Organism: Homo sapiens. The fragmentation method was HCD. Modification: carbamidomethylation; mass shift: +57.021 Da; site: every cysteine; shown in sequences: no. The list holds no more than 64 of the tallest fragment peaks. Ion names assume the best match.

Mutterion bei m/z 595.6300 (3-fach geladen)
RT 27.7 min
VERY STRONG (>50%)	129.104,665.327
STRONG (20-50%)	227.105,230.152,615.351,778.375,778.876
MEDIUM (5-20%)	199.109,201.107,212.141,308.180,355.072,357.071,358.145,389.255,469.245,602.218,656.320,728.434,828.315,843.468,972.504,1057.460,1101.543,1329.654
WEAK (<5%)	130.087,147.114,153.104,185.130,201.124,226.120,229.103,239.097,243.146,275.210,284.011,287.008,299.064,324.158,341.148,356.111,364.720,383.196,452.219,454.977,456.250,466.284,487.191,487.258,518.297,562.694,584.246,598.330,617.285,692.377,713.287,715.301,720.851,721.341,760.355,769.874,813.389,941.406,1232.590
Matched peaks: y1 +K (147.114), y2 +K (275.210), y3 +N (389.255), y4 +E (518.297), y5 +P (615.351), y5++ (308.180), y6 +L (728.434), y6++ (364.720), y7 +D (843.468), y8 +E (972.504), y9 +E (1101.543), y10 +M (1232.590), y11 +P (1329.654), y11++ (665.327), y13++ +PE (778.375), b2 +TK (230.152), b4 +PE (456.250), b7 +PME (813.389), b9 +ED (1057.460), y1-H2O (129.104), y1-NH3 (130.087), y5-NH3 (598.330), y11-H2O++ (656.320), y12-H2O++ (720.851), y12-NH3++ (721.341), b2-H2O (212.141), int(PE-CO) (199.109), int(PM-CO) (201.107), int(PE) (227.105), int(PM) (229.103), int(NK) (243.146), int(PEP) (324.158), int(PEN) (341.148), int(EPM) (358.145), int(PENK) (469.245), int(EPME) (487.191), int(PEPME) (584.246), int(PMEED) (602.218), int(PEPMEE) (713.287), int(PMEEDL) (715.301), y13++ M+1 (778.876)
Peptide candidates:
1. TKPEPMEEDLPENKK: 0.90
Modified residues: none
Theoretical neutral mass: 1783.8662 Da
Protein: Stress-induced-phosphoprotein 1 (STIP1, P31948)
Location: 209-223
Residues whose order the peaks leave open: T1-K2, P3-E4